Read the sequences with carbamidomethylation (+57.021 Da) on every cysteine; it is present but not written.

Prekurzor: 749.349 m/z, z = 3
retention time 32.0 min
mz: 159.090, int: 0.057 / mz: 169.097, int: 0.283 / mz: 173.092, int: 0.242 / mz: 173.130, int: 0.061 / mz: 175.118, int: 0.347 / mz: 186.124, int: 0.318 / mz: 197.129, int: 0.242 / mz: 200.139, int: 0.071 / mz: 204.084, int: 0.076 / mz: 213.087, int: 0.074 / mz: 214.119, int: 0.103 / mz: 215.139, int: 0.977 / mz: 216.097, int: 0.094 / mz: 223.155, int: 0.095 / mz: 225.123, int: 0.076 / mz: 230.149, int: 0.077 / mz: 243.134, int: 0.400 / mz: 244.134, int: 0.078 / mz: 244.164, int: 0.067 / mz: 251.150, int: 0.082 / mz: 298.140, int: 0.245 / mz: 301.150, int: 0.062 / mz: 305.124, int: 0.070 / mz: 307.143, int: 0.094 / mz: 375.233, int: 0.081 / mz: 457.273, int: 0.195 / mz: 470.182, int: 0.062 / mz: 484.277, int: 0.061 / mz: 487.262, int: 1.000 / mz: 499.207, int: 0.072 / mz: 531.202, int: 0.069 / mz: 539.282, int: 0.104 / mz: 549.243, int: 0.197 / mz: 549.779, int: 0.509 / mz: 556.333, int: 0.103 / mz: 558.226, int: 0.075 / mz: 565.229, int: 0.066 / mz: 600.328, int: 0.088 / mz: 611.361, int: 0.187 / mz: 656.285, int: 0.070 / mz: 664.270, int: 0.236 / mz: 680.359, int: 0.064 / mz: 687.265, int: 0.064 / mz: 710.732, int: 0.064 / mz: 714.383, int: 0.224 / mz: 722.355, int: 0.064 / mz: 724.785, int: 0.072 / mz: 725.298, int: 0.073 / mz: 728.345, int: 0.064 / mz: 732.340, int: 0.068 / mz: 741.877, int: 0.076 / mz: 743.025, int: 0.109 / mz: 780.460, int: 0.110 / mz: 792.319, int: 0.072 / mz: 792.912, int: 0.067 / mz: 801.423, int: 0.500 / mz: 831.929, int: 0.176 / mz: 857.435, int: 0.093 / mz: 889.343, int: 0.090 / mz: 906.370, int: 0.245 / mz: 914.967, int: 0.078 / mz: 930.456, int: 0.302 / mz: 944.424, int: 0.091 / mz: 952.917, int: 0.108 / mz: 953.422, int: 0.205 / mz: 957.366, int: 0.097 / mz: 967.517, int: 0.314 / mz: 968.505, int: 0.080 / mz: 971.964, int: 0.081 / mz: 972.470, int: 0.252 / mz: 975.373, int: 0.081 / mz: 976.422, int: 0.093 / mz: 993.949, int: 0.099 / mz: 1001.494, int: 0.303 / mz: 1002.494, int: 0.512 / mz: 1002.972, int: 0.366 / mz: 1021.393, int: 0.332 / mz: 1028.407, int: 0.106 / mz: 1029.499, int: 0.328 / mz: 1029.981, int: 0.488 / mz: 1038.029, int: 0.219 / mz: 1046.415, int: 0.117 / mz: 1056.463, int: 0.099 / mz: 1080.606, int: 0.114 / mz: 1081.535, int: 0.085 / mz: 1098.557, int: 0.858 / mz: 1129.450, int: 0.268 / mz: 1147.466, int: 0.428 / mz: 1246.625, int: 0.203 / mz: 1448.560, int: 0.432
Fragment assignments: 307.14: y2+ +CK | 549.24: y4+ +NQ | 664.27: y5+ +D | 792.32: y6+ +Q | 906.37: y7+ +N | 1021.39: y8+ +D | 1448.56: y12+ | 724.79: y12++ | 952.92: y16++ | 243.13: b2+ +EI | 889.34: y7-NH3+ | 993.95: y17-NH3++ | 225.12: b2-H2O+ | 539.28: b5-H2O+ | 780.46: b7-H2O+ | 215.14: a2+ | 457.27: internal NTKL | 953.42: y16++ isotope
Putative peptide: EIVNTKLPDSQDNQDNQCK - near certain, 99%
PTMs: only the fixed ones
Chemical formula: C90H148N28O37S
Calculated mass: 2245.0281 Da
Neutral mass: 2245.025 Da
Order not fixed by the main ion series: E1-I2, N4-L7, P8-Q11, N16-Q17, C18-K19
Looks chimeric with: GKDDDETSWELGGNKHVTVR (3+), giving 175.12: y1+ | 186.12: b2+ | 301.15: b3+ | 375.23: y3+ | 531.20: b5+ | 611.36: y5+

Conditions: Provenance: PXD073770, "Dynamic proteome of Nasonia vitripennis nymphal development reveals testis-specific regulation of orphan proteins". The sample derives from Nasonia vitripennis. The proteins underwent trypsin digestion. Spectra from Q Exactive HF.